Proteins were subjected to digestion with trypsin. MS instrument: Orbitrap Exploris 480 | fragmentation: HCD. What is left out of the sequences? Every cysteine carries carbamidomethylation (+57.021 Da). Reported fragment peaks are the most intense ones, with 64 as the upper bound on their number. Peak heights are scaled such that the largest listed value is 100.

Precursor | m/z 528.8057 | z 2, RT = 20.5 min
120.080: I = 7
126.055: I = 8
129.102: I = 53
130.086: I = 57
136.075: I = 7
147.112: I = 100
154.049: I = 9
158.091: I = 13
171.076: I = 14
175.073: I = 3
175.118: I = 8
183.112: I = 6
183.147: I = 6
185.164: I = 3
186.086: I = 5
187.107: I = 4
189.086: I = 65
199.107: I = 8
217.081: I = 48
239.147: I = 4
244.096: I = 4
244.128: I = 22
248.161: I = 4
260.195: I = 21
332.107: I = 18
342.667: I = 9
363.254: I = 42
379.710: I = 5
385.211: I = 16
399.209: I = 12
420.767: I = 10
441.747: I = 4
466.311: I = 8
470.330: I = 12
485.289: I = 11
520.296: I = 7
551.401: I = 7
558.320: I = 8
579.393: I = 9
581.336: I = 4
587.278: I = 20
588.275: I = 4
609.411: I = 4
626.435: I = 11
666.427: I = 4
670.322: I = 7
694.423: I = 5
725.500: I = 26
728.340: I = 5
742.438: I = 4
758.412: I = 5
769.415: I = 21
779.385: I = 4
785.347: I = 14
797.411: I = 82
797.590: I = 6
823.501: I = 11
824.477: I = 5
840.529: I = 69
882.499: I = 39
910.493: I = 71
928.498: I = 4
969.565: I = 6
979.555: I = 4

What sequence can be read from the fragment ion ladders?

A neutral mass of 1055.597 Da follows from the precursor at m/z 528.8057 with charge 2+.

y series, C-terminal residue first, counted from water plus a proton (19.018):
y1 147.112: +128.094 = K
y2 260.195: +113.083 = L/I
y4 470.330: +210.135 = tentatively L/I + P, order unknown
y5 626.435: +156.105 = R
y6 725.500: +99.065 = V
y7 840.529: +115.029 = D
y8 969.565: +129.036 = E
The whole peptide (MH+) lies 87.04 above the last y ion, matching S

Reading the b ions from the N-terminus, with a proton (1.007) as the start:
b2 217.081: +216.074 = tentatively D + T, or E + S, order unknown
b3 332.107: +115.026 = D
b5 587.278: +255.171 = tentatively R + V, order unknown
b7 797.411: +210.133 = tentatively L/I + P, order unknown
b8 910.493: +113.082 = L/I
The last b ion falls 128.10 short of MH+ minus water, which corresponds to K

From these steps alone: SEDVR[gap 210.133]LK. L stands for leucine or isoleucine, which have the same mass.

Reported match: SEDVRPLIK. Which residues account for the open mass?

- PL: calculated 210.137, observed 210.133
Total: 1055.598 Da calculated, 1055.597 Da from the precursor.

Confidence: 0.99
Annotation: 147.112 -> y1 +K, 260.195 -> y2 +I, 470.330 -> y4 +PL, 626.435 -> y5 +R, 725.500 -> y6 +V, 363.254 -> y6++, 840.529 -> y7 +D, 420.767 -> y7++, 969.565 -> y8 +E, 485.289 -> y8++, 217.081 -> b2 +SE, 332.107 -> b3 +D, 587.278 -> b5 +VR, 342.667 -> b6++ +P, 797.411 -> b7 +L, 399.209 -> b7++, 910.493 -> b8 +I, 129.102 -> y1-H2O, 130.086 -> y1-NH3, 609.411 -> y5-NH3, 823.501 -> y7-NH3, 189.086 -> a2, 769.415 -> a7, 882.499 -> a8, 520.296 -> p-NH3++, 466.311 -> int. VRPL